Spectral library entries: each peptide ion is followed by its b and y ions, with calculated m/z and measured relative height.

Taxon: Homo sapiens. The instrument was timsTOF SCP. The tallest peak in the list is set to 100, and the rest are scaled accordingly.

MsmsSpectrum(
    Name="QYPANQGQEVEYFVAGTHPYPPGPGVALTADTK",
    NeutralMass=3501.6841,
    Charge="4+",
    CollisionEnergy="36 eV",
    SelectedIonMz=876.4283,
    mass_to_charge=np.array([248.160, 292.129, 460.219, 486.772, 535.272, 563.809, 574.262, 612.335, 648.356, 702.321, 719.393, 759.342, 887.401, 889.957, 925.476, 975.010, 1016.443, 1029.557, 1048.544, 1115.512, 1140.521, 1194.597, 1244.554, 1266.085]),
    ab=np.array([42.4, 52.5, 33.7, 100.0, 28.1, 86.7, 15.3, 36.7, 38.8, 35.2, 24.5, 32.6, 43.9, 50.5, 37.7, 42.8, 13.8, 39.8, 64.8, 32.6, 51.5, 34.7, 24.0, 38.3]),
    label=["y2", "b2", "b4", "y10(2+)", "y5", "y12(2+)", "b5", "y13(2+)", "y6", "b6", "y7", "b7", "b8", "y18(2+)", "y19(2+)", "y20(2+)", "b9", "y11", "y21(2+)", "b10", "b20(2+)", "y23(2+)", "b11", "b23(2+)"]
)

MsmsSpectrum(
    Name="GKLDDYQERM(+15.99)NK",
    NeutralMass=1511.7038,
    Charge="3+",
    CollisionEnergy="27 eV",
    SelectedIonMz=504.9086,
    mass_to_charge=np.array([299.208, 492.732, 529.262, 553.267, 607.759, 664.301, 683.806, 692.325, 693.335, 820.384, 821.393]),
    ab=np.array([49.1, 63.9, 17.7, 46.8, 35.5, 100.0, 89.4, 43.2, 24.9, 28.4, 52.7]),
    label=["b3", "y7(2+)", "b5", "b9(2+)", "y9(2+)", "y10(2+)", "b11(2+)", "b6", "y5", "b7", "y6"]
)

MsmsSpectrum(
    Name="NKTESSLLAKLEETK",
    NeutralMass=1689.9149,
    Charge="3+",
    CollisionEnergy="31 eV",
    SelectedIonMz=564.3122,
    mass_to_charge=np.array([344.193, 374.216, 377.203, 437.237, 506.246, 560.267, 609.851, 619.330, 647.299, 674.372, 724.896, 747.425, 760.384, 772.912, 818.462, 931.546, 944.505, 1044.630]),
    ab=np.array([61.2, 50.0, 31.6, 30.1, 12.2, 48.5, 58.7, 29.6, 41.3, 55.1, 50.5, 34.7, 45.9, 100.0, 59.2, 26.5, 40.3, 41.3]),
    label=["b3", "y6(2+)", "y3", "b8(2+)", "y4", "b5", "y11(2+)", "y5", "b6", "y12(2+)", "y13(2+)", "y6", "b7", "b14(2+)", "y7", "y8", "b9", "y9"]
)

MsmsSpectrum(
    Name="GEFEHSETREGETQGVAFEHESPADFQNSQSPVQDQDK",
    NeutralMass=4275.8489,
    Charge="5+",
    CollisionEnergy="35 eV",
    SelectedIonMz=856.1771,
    mass_to_charge=np.array([415.206, 458.722, 505.225, 522.751, 566.267, 600.241, 623.289, 633.284, 732.352, 809.342, 829.405, 837.853, 916.437, 1044.496, 1131.528, 1286.055]),
    ab=np.array([100.0, 58.3, 46.5, 64.7, 77.0, 15.0, 23.5, 48.1, 43.8, 58.8, 46.5, 34.8, 63.6, 41.2, 40.1, 36.4]),
    label=["y7(2+)", "y8(2+)", "y4", "y9(2+)", "y10(2+)", "b5", "y11(2+)", "y5", "y6", "b14(2+)", "y7", "b15(2+)", "y8", "y9", "y10", "b23(2+)"]
)

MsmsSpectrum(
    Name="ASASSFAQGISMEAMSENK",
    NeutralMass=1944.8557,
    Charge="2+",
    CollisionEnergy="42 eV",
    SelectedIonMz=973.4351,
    mass_to_charge=np.array([390.198, 404.178, 477.230, 551.246, 608.271, 679.308, 1026.423, 1196.529, 1395.624]),
    ab=np.array([50.4, 100.0, 84.4, 9.6, 51.1, 75.5, 37.8, 45.9, 45.9]),
    label=["y3", "b5", "y4", "b6", "y5", "y6", "y9", "y11", "y13"]
)

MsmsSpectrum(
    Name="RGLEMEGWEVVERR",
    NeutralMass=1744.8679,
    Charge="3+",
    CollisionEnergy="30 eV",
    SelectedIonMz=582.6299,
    mass_to_charge=np.array([329.703, 456.257, 460.263, 515.775, 716.340, 773.361, 795.391, 1030.543]),
    ab=np.array([85.6, 61.9, 28.1, 48.8, 46.2, 100.0, 24.4, 41.3]),
    label=["y5(2+)", "b4", "y3", "y8(2+)", "b6", "b7", "y13(2+)", "y8"]
)

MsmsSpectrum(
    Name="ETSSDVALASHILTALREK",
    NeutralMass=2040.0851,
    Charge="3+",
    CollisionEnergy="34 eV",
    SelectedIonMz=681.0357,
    mass_to_charge=np.array([405.162, 520.189, 584.346, 616.378, 619.864, 676.406, 690.294, 711.925, 717.425, 761.459, 805.425, 818.973, 830.509, 862.489, 906.005, 947.997, 1080.652]),
    ab=np.array([38.4, 44.4, 23.8, 50.3, 66.2, 86.1, 54.3, 59.6, 76.8, 90.7, 18.5, 22.5, 49.0, 100.0, 57.6, 61.6, 63.6]),
    label=["b4", "b5", "y10(2+)", "y5", "y11(2+)", "y12(2+)", "b7", "y13(2+)", "y6", "y14(2+)", "b16(2+)", "y15(2+)", "y7", "y16(2+)", "y17(2+)", "b18(2+)", "y9"]
)

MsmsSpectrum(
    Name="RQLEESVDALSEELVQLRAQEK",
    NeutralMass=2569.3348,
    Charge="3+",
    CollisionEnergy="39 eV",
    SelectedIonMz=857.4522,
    mass_to_charge=np.array([475.251, 631.352, 656.336, 743.855, 771.928, 842.437, 971.563, 1028.501, 1084.647, 1429.765]),
    ab=np.array([100.0, 49.0, 18.9, 87.4, 76.9, 56.6, 60.8, 32.9, 54.5, 25.9]),
    label=["y4", "y5", "b5", "b13(2+)", "y13(2+)", "b7", "y8", "b9", "y9", "y12"]
)

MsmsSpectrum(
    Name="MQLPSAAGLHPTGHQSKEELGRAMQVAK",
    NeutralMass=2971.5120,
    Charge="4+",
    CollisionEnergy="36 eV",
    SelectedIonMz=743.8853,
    mass_to_charge=np.array([260.106, 373.190, 445.277, 551.805, 576.317, 869.455, 935.484, 984.010, 1052.539, 1137.592]),
    ab=np.array([84.5, 93.2, 75.7, 100.0, 31.1, 60.2, 93.2, 81.5, 77.7, 68.0]),
    label=["b2", "b3", "y4", "y10(2+)", "y5", "b9", "y17(2+)", "y18(2+)", "y19(2+)", "y21(2+)"]
)

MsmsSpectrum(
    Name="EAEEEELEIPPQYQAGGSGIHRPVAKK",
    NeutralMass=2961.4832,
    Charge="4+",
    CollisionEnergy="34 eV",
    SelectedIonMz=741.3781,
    mass_to_charge=np.array([275.208, 459.172, 603.857, 639.375, 703.405, 717.257, 784.936, 830.341, 835.526, 897.492, 946.018, 959.384, 1067.082, 1072.468]),
    ab=np.array([35.0, 46.6, 61.4, 51.1, 61.0, 64.1, 36.8, 23.3, 9.9, 43.0, 100.0, 49.8, 52.5, 32.3]),
    label=["y2", "b4", "y12(2+)", "y13(2+)", "y14(2+)", "b6", "y15(2+)", "b7", "y7", "y17(2+)", "y18(2+)", "b8", "y20(2+)", "b9"]
)